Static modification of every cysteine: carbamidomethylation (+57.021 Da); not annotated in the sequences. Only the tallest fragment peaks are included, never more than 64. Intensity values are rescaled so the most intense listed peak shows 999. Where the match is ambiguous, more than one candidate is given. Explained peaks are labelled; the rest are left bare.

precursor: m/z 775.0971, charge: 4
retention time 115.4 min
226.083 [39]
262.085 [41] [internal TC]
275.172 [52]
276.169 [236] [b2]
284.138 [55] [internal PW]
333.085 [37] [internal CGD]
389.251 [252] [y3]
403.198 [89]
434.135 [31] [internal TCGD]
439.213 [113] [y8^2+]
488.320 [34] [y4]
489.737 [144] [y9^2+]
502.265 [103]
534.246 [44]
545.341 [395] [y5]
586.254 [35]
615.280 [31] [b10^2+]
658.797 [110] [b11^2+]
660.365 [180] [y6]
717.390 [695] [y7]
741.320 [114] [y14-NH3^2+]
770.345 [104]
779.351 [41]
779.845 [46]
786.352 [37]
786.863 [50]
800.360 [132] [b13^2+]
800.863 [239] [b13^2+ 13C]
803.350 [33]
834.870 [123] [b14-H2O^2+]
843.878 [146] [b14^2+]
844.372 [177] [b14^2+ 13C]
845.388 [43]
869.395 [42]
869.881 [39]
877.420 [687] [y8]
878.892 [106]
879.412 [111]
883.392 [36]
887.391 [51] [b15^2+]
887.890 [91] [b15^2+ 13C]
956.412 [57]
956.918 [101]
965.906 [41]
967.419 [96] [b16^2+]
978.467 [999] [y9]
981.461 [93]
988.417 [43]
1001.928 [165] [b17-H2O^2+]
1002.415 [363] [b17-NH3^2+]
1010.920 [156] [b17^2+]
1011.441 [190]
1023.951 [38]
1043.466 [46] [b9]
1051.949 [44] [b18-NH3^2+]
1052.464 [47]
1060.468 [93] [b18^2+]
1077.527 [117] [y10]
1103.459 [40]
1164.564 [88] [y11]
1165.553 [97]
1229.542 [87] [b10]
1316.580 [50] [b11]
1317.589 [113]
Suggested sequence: FKQDGGWSHWSPWSSCSVTCGDGVITR (confident)
Modified residues: only the fixed ones; Calculated mass: 3096.3607 Da; Precursor mass error: -0.4 ppm; Species: Homo sapiens; Order taken from the database: F1-K2, Q3-H9, P12-W13, I25-R27

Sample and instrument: The biological source of the sample is Homo sapiens. Recorded for this sample: strain: OVCAR433; material: exosomes from cell culture; health: epithelial ovarian cancer; method: Q Exactive LC-MS/MS. Protease for the digest: trypsin. The fragmentation method was HCD.